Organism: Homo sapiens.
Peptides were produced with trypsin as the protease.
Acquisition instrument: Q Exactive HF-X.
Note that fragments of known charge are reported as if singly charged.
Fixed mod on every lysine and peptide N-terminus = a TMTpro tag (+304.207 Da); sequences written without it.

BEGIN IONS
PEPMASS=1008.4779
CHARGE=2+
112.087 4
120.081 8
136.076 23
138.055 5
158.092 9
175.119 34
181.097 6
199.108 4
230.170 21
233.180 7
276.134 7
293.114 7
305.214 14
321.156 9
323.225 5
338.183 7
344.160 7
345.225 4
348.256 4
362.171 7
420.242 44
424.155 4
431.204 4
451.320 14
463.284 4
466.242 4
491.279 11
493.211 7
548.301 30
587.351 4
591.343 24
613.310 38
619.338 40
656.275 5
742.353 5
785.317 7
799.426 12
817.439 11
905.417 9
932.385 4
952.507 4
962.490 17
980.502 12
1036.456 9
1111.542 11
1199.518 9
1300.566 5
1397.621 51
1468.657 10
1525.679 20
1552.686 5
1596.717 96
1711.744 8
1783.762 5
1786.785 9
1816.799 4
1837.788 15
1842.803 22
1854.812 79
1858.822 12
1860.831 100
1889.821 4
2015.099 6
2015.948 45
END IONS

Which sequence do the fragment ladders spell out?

The neutral mass calculated from the precursor m/z 1008.4779 and charge 2+ is 2014.941 Da.

y ladder from the C-terminus, baseline water + proton = 19.018:
y1 175.119: +156.101 = R
y2 338.183: +163.064 = Y
y3 466.242: +128.059 = Q
y4 613.310: +147.068 = F
y5 742.353: +129.043 = E
y6 905.417: +163.064 = Y
y7 1036.456: +131.039 = M
y8 1199.518: +163.062 = Y
y9 1300.566: +101.048 = T
y10 1397.621: +97.055 = P
y11 1468.657: +71.036 = A
y12 1525.679: +57.022 = G
y13 1596.717: +71.038 = A
Step from the final y ion to the whole peptide (MH+): 419.23 = D with the terminal +304.21

Here is the b series, read from the N-terminus and starting from a proton (1.007):
b1 420.242: +419.235 = D with the terminal +304.21
b2 491.279: +71.037 = A
b3 548.301: +57.022 = G
b4 619.338: +71.037 = A
b6 817.439: +198.101 = possibly P + T (order not shown)
b7 980.502: +163.063 = Y
b8 1111.542: +131.040 = M

The spectrum matches DAGAPTYMYEFQYR, whose calculated mass is 2014.942 Da.

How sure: 99%
Ions assigned:
175.119 y1
338.183 y2
466.242 y3
613.310 y4
742.353 y5
905.417 y6
1036.456 y7
1199.518 y8
1300.566 y9
1397.621 y10
1468.657 y11
1525.679 y12
1596.717 y13
420.242 b1
491.279 b2
548.301 b3
619.338 b4
817.439 b6
980.502 b7
1111.542 b8
158.092 y1-17
321.156 y2-17
799.426 b6-18
962.490 b7-18
463.284 a2
591.343 a4
952.507 a7
2015.948 p
181.097 int PT-18
199.108 int PT
276.134 int FQ
293.114 int YE
344.160 int PTY-18
362.171 int PTY
424.155 int MYE
493.211 int PTYM
656.275 int PTYMY
785.317 int PTYMYE
112.087 Imm-R-17
120.081 Imm-F
136.076 Imm-Y
305.214 intact tag